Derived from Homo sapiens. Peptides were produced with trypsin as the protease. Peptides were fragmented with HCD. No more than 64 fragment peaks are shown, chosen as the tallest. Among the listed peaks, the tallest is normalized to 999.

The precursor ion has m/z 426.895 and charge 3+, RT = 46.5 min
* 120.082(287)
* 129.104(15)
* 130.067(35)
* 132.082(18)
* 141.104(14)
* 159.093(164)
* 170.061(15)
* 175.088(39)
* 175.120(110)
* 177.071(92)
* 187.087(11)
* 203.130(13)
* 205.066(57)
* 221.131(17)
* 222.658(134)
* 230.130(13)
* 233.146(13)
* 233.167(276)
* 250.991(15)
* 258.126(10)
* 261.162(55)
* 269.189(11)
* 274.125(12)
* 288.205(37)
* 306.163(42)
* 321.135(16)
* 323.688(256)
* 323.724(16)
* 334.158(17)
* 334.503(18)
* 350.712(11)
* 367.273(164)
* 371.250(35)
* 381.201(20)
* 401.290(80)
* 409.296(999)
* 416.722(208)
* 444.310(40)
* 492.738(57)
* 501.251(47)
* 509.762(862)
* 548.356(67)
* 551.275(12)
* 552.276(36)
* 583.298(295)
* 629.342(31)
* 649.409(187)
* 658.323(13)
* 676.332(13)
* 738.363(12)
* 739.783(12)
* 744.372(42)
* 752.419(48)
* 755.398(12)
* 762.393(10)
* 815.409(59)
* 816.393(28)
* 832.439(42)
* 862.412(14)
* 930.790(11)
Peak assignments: 175.12 y1 | 444.31 y3 | 222.66 y3^2+ | 323.69 y5^2+ | 381.20 y6^2+ | 832.44 y7 | 416.72 y7^2+ | 509.76 y8^2+ | 583.30 y9^2+ | 261.16 b2 | 629.34 y5-NH3 | 744.37 y6-NH3 | 815.41 y7-NH3 | 501.25 y8-NH3^2+ | 233.17 a2 | 230.13 internal WA-CO | 258.13 internal WA | 306.16 internal FW-CO | 334.16 internal FW | 120.08 immonium F | 159.09 immonium W
Rank 1: LFWADSDLRR
Confidence: 0.99
Alternatives: none found
PTMs: none | Elemental formula: C58H87N17O16 | Calculated monoisotopic mass: 1277.6517 Da | Share of listed intensity explained: 57% | From protein: Low-density lipoprotein receptor-related protein 6 (LRP6, O75581) | Residues: 1116-1125 | Precursor neutral mass: 1277.663 Da | Order taken from the database: S6-D7, L8-R9